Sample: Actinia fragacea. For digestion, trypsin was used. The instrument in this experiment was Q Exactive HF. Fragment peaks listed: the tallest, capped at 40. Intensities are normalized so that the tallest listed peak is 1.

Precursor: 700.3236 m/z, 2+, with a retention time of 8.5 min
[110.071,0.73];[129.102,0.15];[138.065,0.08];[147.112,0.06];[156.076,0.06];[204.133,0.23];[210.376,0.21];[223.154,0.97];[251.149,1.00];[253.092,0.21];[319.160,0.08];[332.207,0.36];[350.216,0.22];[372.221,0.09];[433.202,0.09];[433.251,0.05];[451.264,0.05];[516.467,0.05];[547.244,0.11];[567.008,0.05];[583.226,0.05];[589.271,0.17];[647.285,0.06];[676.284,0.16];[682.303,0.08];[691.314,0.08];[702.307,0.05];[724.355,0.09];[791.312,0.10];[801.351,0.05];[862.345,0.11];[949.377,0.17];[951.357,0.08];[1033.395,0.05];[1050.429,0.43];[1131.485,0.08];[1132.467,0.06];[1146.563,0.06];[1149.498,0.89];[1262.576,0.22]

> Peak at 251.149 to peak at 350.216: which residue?
Here the gap is 99.067, a match for valine (V) with its residue mass of 99.068.

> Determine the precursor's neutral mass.
Evaluating 2 × (m/z − 1.00728) gives 1398.633 Da.

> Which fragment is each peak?
y1 at 147.11, y2 at 204.13, y3 at 319.16, y4 at 433.20, y5 at 547.24, y6 at 676.28, y7 at 791.31, y8 at 862.35, y9 at 949.38, y10 at 1050.43, y11 at 1149.50, y12 at 1262.58, b2 at 251.15, b3 at 350.22, b4 at 451.26, b7 at 724.36, y1-H2O at 129.10, y10-NH3 at 1033.40, y11-H2O at 1131.49, y11-NH3 at 1132.47, b3-H2O at 332.21, b4-H2O at 433.25, a2 at 223.15, prec-H2O 2+ at 691.31, imm. H at 110.07

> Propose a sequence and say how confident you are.
HLVTSADENNDGK
Probability: 99%
Alternatives: -

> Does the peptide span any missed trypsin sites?
Count: 0.

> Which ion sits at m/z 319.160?
The ion at m/z 319.160 is y3, corresponding to the last 3 residues (DGK), charge 1+.

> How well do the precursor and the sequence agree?
Theoretical m/z = 700.3260, thus error = -3.5 ppm.